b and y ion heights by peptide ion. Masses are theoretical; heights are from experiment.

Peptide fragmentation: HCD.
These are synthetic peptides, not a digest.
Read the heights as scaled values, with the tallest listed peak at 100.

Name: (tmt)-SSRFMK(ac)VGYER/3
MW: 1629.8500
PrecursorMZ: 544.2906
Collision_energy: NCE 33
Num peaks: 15
175.119 73 y1
280.671 14 b3^2
467.225 5 y3
504.779 24 b6^2
524.246 55 y4
554.313 15 b7^2
582.823 50 b8^2
623.315 46 y5
657.835 8 y10^2
664.355 56 b9^2
728.876 100 b10^2
793.420 24 y6
838.444 36 b5
924.461 11 y7
1071.529 8 y8

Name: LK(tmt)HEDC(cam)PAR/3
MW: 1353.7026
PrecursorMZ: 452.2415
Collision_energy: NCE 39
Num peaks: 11
175.119 100 y1
246.156 10 y2
304.708 12 b3^2
343.209 21 y3
426.742 8 b5^2
442.688 12 y7^2
471.349 53 b2
503.239 70 y4
618.266 28 y5
747.309 34 y6
884.368 5 y7

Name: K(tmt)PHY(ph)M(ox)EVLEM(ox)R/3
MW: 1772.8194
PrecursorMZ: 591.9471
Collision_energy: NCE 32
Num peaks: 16
175.119 9 y1
296.692 19 b3^2
322.154 9 y2
418.207 12 b4^2
455.318 100 b2
491.725 4 b5^2
556.246 7 b6^2
564.281 9 y4
605.780 6 b7^2
660.262 36 y9^2
662.322 5 b8^2
663.349 3 y5
708.788 4 y10^2
726.843 4 b9^2
792.392 4 y6
1182.457 4 y8

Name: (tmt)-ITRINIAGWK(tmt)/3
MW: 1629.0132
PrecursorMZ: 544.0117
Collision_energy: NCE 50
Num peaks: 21
300.705 26 b3^2
310.192 3 y3^2
343.254 100 b1
376.276 95 y1
402.252 5 y5^2
414.269 20 b5^2
444.302 44 b2
470.811 5 b6^2
506.329 5 b7^2
534.840 3 b8^2
562.355 21 y2
600.403 10 b3
619.377 44 y3
690.414 34 y4
713.487 3 b4
803.498 5 y5
827.530 13 b5
917.541 5 y6
1011.651 3 b7
1030.625 2 y7
1068.673 7 b8

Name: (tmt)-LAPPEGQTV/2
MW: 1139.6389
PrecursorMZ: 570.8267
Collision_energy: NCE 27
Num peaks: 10
118.086 2 y1
219.134 80 y2
343.254 11 b1
347.193 5 y3
414.291 100 b2
511.344 19 b3
727.362 17 y7
737.440 89 b5
794.461 36 b6
922.520 81 b7

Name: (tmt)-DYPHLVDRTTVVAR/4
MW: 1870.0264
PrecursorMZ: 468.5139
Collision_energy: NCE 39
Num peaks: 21
175.119 36 y1
246.156 5 y2
345.197 44 b1
371.690 19 b4^2
401.748 21 y7^2
422.914 6 y11^3
428.232 6 b5^2
444.293 6 y4
455.265 4 y12^3
459.262 7 y8^2
508.260 100 b2
508.796 31 y9^2
535.279 1 b7^2
545.341 7 y5
565.338 52 y10^2
605.313 18 b3
633.867 19 y11^2
646.388 8 y6
682.394 5 y12^2
714.378 3 b10^2
742.372 4 b4

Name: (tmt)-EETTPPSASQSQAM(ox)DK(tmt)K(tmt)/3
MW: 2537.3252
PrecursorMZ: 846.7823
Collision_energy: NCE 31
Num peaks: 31
359.213 15 b1
367.270 100 y2^2
376.276 12 y1
424.784 5 y3^2
488.255 18 b2
498.302 5 y4^2
533.820 8 y5^2
589.303 18 b3
597.849 5 y6^2
641.365 8 y7^2
690.351 77 b4
705.395 5 y8^2
733.534 10 y2
748.911 8 y9^2
848.561 5 y3
876.472 8 y12^2
924.998 73 y13^2
971.488 5 b7
975.522 12 y14^2
995.596 5 y4
1026.046 12 y15^2
1042.525 10 b8
1066.633 8 y5
1082.036 8 b16^2
1090.567 12 y16^2
1129.557 5 b9
1194.692 2 y6
1257.616 5 b10
1281.724 5 y7
1344.648 5 b11
1805.806 8 b15